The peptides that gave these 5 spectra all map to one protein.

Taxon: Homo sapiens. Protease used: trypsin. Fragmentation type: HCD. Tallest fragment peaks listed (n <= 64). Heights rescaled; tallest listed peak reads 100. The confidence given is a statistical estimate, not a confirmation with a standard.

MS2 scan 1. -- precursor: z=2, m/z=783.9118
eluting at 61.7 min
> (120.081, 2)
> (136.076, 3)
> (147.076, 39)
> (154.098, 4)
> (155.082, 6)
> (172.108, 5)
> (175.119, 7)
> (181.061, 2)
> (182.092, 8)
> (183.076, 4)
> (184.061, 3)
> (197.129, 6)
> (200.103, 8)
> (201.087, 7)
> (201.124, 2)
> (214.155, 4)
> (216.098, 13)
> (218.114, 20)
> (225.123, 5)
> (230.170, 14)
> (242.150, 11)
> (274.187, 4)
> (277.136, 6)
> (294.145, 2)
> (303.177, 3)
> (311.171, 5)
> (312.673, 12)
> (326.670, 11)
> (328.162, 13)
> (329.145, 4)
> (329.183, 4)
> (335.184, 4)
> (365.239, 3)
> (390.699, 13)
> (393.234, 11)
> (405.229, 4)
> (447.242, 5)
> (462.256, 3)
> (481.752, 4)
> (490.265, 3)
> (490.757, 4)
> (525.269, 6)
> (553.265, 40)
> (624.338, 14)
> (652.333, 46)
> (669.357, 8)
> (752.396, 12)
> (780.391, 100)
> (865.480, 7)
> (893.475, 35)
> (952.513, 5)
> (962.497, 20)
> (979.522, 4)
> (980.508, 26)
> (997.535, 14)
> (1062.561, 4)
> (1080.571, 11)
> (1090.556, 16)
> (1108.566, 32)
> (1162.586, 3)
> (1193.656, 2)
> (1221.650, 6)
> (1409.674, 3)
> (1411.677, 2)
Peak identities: immonium Y at 136.08, y1 at 147.08, y2-H2O at 200.10, y2-NH3 at 201.09, internal LS at 201.12, internal QL-CO at 214.16, internal SQ at 216.10, y2 at 218.11, whole tag at 230.17, internal QL at 242.15, internal QLS-H2O at 311.17, y3-H2O at 328.16, y3-NH3 at 329.15, internal QLS at 329.18, a1 at 365.24, b1 at 393.23, a2 at 525.27, b2 at 553.27, a3 at 624.34, b3 at 652.33, a4 at 752.40, b4 at 780.39, a5 at 865.48, b5 at 893.48, a6 at 952.51, b6-H2O at 962.50, b6 at 980.51, y9-NH3 at 997.54, a7 at 1080.57, b7-H2O at 1090.56, b7 at 1108.57, a8 at 1193.66, b8 at 1221.65
Candidates:
1. [+229.1629]-YC[+57.0215]VQLSQIQAQ, 0.99

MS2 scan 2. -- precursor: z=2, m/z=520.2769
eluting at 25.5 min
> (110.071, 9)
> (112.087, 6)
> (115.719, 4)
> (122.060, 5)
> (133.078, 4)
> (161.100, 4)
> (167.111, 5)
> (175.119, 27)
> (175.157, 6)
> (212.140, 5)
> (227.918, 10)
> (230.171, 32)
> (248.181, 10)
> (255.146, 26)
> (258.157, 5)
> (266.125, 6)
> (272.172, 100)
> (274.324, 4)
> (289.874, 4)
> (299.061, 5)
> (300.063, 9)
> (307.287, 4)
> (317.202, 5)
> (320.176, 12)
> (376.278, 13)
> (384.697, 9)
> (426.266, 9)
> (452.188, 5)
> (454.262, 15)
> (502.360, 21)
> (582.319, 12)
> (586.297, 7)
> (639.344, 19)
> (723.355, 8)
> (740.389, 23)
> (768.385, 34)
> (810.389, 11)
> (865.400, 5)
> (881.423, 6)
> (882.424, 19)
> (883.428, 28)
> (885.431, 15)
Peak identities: immonium H at 110.07, immonium R-NH3 at 112.09, y1 at 175.12, whole tag at 230.17, y2-NH3 at 255.15, internal HQ at 266.13, y2 at 272.17, b1 at 317.20, b4²⁺ at 320.18, b5²⁺ at 384.70, a2 at 426.27, internal HQGE at 452.19, b2 at 454.26, b3 at 582.32, y5 at 586.30, b4 at 639.34, y6 at 723.36, a5 at 740.39, b5 at 768.39
Candidates:
1. [+229.1629]-SHQGEPR, 0.98

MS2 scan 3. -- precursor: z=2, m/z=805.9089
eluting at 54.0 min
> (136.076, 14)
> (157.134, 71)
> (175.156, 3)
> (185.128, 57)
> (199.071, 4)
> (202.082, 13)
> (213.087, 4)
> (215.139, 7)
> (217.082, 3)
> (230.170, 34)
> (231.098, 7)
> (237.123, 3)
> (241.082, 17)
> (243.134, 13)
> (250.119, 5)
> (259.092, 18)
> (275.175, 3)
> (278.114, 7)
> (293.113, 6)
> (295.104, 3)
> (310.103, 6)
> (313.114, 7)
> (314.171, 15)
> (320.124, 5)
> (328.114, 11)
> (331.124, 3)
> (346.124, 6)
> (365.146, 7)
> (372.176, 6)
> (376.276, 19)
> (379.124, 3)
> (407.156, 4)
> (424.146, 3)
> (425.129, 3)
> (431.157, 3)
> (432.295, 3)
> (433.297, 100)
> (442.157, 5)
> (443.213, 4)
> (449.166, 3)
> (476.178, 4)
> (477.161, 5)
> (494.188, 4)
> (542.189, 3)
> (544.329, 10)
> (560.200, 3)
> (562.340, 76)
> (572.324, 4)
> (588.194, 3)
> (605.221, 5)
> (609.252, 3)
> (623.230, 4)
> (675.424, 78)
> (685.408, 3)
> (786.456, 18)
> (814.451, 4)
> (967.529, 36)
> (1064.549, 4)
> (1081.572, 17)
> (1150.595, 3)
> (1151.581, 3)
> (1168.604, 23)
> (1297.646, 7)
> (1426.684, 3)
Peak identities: immonium Y at 136.08, a2 at 157.13, b2 at 185.13, internal ES-H2O at 199.07, internal SN at 202.08, internal LE-CO at 215.14, internal ES at 217.08, whole tag at 230.17, internal EE-CO at 231.10, internal EE-H2O at 241.08, internal LE at 243.13, internal NY-CO at 250.12, internal EE at 259.09, internal NY at 278.11, internal YE at 293.11, internal ESN-H2O at 313.11, b3 at 314.17, internal EES-H2O at 328.11, internal ESN at 331.12, internal EES at 346.12, internal SNY at 365.15, internal LEE at 372.18, y1 at 376.28, internal NYE at 407.16, y2 at 433.30, b4 at 443.21, internal ESNY at 494.19, y3-H2O at 544.33, y3 at 562.34, y4 at 675.42, y5-H2O at 786.46, y6 at 967.53, y7-NH3 at 1064.55, y7 at 1081.57, y8-H2O at 1150.60, y8-NH3 at 1151.58, y8 at 1168.60, y9 at 1297.65, y10 at 1426.68
Candidates:
1. ALEESNYELEGK[+229.1629], 0.99

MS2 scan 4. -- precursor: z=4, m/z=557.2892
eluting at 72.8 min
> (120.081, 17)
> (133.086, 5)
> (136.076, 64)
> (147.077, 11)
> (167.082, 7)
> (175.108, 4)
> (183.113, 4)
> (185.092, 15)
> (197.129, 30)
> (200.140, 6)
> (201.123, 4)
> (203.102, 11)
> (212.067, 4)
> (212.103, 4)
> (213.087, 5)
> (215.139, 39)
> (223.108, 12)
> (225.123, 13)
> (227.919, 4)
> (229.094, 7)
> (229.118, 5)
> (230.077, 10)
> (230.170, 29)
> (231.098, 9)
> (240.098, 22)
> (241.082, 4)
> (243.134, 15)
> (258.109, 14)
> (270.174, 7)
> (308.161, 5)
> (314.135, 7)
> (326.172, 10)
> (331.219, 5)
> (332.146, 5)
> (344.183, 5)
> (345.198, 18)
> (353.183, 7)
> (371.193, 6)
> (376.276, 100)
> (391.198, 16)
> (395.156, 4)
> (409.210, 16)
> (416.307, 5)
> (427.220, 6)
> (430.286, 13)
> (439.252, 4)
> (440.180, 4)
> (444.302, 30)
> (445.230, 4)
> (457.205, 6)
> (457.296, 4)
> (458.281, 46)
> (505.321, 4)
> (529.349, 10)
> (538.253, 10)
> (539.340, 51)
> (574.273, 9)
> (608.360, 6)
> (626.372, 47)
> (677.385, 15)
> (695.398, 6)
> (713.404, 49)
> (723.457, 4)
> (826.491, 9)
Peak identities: immonium Y at 136.08, internal TT-CO at 175.11, internal IS-H2O at 183.11, internal TT-H2O at 185.09, internal IS at 201.12, internal TT at 203.10, internal TE-H2O at 213.09, a2 at 215.14, b2-H2O at 225.12, internal NN at 229.09, internal ID at 229.12, internal DN at 230.08, whole tag at 230.17, internal TE at 231.10, internal EQ-H2O at 240.10, b2 at 243.13, internal EQ at 258.11, y2²⁺ at 270.17, internal TTE-H2O at 314.14, b3-H2O at 326.17, internal TTE at 332.15, b3 at 344.18, internal IEQ-H2O at 353.18, internal IEQ at 371.19, y1 at 376.28, b4-H2O at 427.22, b4 at 445.23, internal IDNN at 457.21, y2 at 539.34, b5 at 574.27, y3-H2O at 608.36, y3 at 626.37, y4-H2O at 695.40, y4 at 713.40, y5 at 826.49
Candidates:
1. ELTTEIDNNIEQISSYK[+229.1629], 0.99

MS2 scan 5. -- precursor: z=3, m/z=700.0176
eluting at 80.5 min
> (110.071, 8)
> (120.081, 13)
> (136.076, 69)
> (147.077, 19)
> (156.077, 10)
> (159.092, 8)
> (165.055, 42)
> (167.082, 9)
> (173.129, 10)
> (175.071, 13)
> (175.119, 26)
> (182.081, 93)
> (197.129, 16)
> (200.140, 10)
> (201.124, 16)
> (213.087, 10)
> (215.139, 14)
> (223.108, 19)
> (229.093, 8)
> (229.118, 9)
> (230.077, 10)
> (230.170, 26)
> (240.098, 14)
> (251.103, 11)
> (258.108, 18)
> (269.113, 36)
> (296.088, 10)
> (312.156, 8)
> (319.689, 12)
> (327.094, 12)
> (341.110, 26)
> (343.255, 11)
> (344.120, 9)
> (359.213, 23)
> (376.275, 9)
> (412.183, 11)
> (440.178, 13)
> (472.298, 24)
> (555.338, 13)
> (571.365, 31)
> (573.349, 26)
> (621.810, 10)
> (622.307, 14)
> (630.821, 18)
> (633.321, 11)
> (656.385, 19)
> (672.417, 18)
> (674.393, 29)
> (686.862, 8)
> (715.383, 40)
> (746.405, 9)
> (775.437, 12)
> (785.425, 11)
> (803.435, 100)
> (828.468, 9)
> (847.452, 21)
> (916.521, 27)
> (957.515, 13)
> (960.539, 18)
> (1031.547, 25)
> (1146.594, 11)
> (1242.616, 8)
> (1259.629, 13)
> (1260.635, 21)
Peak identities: immonium Y at 136.08, internal SS-CO at 147.08, internal IS-CO at 173.13, internal SS at 175.07, y1 at 182.08, internal LT-H2O at 197.13, internal IS at 201.12, internal LT at 215.14, internal NN at 229.09, internal ID at 229.12, internal DN at 230.08, whole tag at 230.17, internal EQ-H2O at 240.10, y2-H2O at 251.10, internal EQ at 258.11, y2 at 269.11, internal DNN at 344.12, b1 at 359.21, b2 at 472.30, b3-H2O at 555.34, b3 at 573.35, b4-H2O at 656.39, b4 at 674.39, a5 at 775.44, b5-H2O at 785.43, b5 at 803.44, b6 at 916.52, b7 at 1031.55, b9-NH3 at 1242.62, b9 at 1259.63
Candidates:
1. [+229.1629]-ELTTEIDNNIEQISSY, 0.99

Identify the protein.
Keratin, type I cytoskeletal 10 (KRT10, P13645).

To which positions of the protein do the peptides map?
ALEESNYELEGK (166-177), SHQGEPR (188-194), ELTTEIDNNIEQISSY (346-361), ELTTEIDNNIEQISSYK (346-362), YCVQLSQIQAQ (400-410).

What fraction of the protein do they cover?
The peptides cover 47 of the 584 residues, i.e. 8%.